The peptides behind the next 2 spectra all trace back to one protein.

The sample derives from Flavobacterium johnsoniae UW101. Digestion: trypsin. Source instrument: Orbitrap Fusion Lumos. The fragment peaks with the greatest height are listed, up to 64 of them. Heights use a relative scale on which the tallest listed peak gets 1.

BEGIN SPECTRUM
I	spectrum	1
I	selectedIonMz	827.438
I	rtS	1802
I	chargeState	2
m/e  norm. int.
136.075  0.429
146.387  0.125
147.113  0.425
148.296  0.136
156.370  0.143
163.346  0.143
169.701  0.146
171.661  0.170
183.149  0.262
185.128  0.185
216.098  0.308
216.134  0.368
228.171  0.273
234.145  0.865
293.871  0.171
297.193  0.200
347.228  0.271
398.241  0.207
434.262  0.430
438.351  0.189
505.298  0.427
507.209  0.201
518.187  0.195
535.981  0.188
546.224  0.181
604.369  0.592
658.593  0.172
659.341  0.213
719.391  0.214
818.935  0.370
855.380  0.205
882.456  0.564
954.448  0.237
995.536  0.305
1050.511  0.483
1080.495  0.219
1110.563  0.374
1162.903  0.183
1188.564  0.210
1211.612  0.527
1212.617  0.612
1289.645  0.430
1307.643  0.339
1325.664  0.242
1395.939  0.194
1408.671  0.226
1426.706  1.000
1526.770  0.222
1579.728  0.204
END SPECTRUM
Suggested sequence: KVTNTDLYDVASISK 99%
Annotation: 147.113 [y1], 234.145 [y2], 347.228 [y3], 434.262 [y4], 505.298 [y5], 604.369 [y6], 719.391 [y7], 882.456 [y8], 995.536 [y9], 1110.563 [y10], 1211.612 [y11], 1325.664 [y12], 1426.706 [y13], 228.171 [b2], 659.341 [b6], 1050.511 [b9], 1307.643 [b12], 216.134 [y2-H2O], 1289.645 [b12-H2O], 818.935 [precursor-NH3^2], 216.098 [int(TN)], 507.209 [int(DLYD)], 136.075 [imm(Y)], 1212.617 [y11+i]

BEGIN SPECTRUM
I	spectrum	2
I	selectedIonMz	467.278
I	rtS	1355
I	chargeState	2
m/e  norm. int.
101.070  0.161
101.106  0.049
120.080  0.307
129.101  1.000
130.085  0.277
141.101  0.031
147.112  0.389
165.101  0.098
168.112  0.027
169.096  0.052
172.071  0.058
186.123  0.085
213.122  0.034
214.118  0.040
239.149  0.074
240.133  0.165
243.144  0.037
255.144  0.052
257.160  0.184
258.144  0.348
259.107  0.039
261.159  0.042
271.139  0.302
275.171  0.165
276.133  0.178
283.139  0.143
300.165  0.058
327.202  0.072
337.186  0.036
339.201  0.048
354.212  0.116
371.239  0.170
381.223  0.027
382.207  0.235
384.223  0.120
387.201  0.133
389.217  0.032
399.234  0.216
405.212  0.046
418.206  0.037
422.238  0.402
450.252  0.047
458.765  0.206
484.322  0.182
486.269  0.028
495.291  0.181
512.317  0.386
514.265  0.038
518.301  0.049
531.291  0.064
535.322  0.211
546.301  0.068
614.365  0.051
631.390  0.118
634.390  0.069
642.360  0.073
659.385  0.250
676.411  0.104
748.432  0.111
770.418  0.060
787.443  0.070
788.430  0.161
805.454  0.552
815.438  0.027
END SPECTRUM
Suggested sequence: KGNVIFQK 99%
Annotation: 147.112 [y1], 275.171 [y2], 422.238 [y3], 535.322 [y4], 634.390 [y5], 748.432 [y6], 805.454 [y7], 186.123 [b2], 300.165 [b3], 399.234 [b4], 512.317 [b5], 659.385 [b6], 787.443 [b7], 129.101 [y1-H2O], 130.085 [y1-NH3], 257.160 [y2-H2O], 258.144 [y2-NH3], 405.212 [y3-NH3], 788.430 [y7-NH3], 168.112 [b2-H2O], 169.096 [b2-NH3], 283.139 [b3-NH3], 381.223 [b4-H2O], 382.207 [b4-NH3], 495.291 [b5-NH3], 642.360 [b6-NH3], 770.418 [b7-NH3], 101.106 [a1], 371.239 [a4], 484.322 [a5], 631.390 [a6], 458.765 [precursor-NH3^2], 172.071 [int(GN)], 214.118 [int(NV)], 261.159 [int(IF)], 271.139 [int(GNV)], 276.133 [int(FQ)], 327.202 [int(NVI)], 384.223 [int(GNVI)], 389.217 [int(IFQ)], 101.070 [imm(Q)], 120.080 [imm(F)]

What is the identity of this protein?
beta-N-acetylhexosaminidase (Fjoh_4819, A5FAE4).

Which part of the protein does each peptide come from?
KGNVIFQK (638-645), KVTNTDLYDVASISK (657-671).

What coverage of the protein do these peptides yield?
The sequence coverage is 23 of 997 residues, equal to 2%.